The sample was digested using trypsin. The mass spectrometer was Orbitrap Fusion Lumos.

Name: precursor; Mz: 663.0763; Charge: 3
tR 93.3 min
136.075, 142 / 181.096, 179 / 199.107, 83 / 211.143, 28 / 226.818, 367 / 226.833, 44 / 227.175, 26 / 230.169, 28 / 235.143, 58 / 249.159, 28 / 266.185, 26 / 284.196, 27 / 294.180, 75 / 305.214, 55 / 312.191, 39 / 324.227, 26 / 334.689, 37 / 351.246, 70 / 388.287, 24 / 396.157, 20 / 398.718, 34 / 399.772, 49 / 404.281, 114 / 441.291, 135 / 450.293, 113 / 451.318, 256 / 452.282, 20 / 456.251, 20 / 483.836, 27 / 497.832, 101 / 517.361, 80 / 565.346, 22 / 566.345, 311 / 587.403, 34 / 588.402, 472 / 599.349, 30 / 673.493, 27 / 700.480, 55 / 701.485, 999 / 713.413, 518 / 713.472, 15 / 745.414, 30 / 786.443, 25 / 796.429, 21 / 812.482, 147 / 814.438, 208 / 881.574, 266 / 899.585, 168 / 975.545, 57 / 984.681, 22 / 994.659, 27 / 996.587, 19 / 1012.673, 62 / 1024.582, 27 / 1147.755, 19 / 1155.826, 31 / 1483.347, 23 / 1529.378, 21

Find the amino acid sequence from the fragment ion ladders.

Given a precursor m/z of 663.0763 and a charge of 3+, the neutral mass equals 1986.207 Da.

For the y series, read from the C-terminus and start from water plus a proton (19.018):
y1 451.318: +432.300 = K(+304.21)
y2 566.345: +115.027 = D
y3 713.413: +147.068 = F
y4 812.482: +99.069 = V
y5 975.545: +163.063 = Y
Subtract the last y ion from the whole peptide (MH+): 1011.67 = an unassigned stretch

For the b series, read from the N-terminus and start from a proton (1.007):
b1 404.281: +403.274 = V with the terminal +304.21
b2 517.361: +113.080 = L/I
b3 588.402: +71.041 = A
b4 701.485: +113.083 = L/I
b6 899.585: +198.100 = a gap, perhaps P + T
b7 1012.673: +113.088 = L/I

Partial sequence: [TMTpro]-VLAL[198.100 Da]LYVFDK[TMTpro]. Read L as L or I.

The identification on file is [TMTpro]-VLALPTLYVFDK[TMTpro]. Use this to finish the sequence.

PT accounts for the 198.100 gap (calc. 198.100).
Whole peptide: calculated 1986.205 Da, measured 1986.207.

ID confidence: 99%
Ion assignments:
  451.318 y1
  566.345 y2
  713.413 y3
  812.482 y4
  975.545 y5
  404.281 b1
  517.361 b2
  588.402 b3
  701.485 b4
  899.585 b6
  1012.673 b7
  881.574 b6-H2O
  994.659 b7-H2O
  673.493 a4
  181.096 int PT-H2O
  199.107 int PT
  211.143 int LP
  294.180 int LPT-H2O
  312.191 int LPT
  136.075 Y immonium
  305.214 cleaved tag